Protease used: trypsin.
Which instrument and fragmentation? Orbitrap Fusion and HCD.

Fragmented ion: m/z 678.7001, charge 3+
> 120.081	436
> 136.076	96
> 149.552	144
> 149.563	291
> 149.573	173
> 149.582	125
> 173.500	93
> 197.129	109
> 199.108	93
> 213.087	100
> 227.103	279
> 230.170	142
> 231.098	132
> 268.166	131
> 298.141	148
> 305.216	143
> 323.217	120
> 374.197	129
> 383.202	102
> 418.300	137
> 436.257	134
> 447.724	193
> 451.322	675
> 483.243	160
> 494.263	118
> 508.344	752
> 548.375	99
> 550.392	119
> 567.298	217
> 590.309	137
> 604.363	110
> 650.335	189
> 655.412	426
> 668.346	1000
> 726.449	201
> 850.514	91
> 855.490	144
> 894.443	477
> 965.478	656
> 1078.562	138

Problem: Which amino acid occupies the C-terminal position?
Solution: Lysine, i.e. K.

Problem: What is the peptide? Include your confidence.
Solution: [TMTpro]-MMTPEALTEAFGK[TMTpro]
ID confidence: very strong

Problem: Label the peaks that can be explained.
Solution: 668.346 b_3, 508.344 y_2, 451.322 y_1, 965.478 b_6, 894.443 b_5, 120.081 imm F, 655.412 y_3, 227.103 internal-PE, 567.298 b_2, 726.449 y_4, 650.335 b_3-H2O, 298.141 internal-PEA, 855.490 y_5, 305.216 whole tag, 1078.562 b_7, 436.257 b_1, 231.098 internal-TE, 213.087 internal-TE-H2O, 199.108 internal-TP

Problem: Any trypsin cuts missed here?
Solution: The peptide contains none.